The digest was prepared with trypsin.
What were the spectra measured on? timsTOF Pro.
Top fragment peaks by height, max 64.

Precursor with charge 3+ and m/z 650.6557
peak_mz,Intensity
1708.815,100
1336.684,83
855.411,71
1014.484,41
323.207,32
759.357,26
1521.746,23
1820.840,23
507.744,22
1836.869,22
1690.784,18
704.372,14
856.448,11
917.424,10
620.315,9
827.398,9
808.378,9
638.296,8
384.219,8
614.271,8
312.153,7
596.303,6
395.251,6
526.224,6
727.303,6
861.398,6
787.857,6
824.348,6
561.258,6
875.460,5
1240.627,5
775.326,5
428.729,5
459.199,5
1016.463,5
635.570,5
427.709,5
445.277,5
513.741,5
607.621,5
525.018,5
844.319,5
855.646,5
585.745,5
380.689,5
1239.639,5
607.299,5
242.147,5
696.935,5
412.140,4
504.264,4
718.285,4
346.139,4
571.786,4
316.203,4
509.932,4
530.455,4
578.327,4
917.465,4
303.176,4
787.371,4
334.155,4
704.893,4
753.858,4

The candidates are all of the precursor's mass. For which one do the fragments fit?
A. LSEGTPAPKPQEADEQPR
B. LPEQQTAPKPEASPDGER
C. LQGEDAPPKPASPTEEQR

It is C, LQGEDAPPKPASPTEEQR.

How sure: 0.99
Peak identities: 303.18 -> y2, 561.26 -> y4, 759.36 -> y6, 917.42 -> y8, 1014.48 -> y9, 507.74 -> y9 2+, 571.79 -> y10 2+, 1239.64 -> y11, 620.32 -> y11 2+, 1336.68 -> y12, 704.37 -> y13 2+, 1708.82 -> y16, 1836.87 -> y17, 242.15 -> b2, 614.27 -> b6, 808.38 -> b8, 596.30 -> b12 2+, 1690.78 -> y16-H2O, 526.22 -> b5-NH3, 323.21 -> int(PPK), 578.33 -> int(PPKPAS)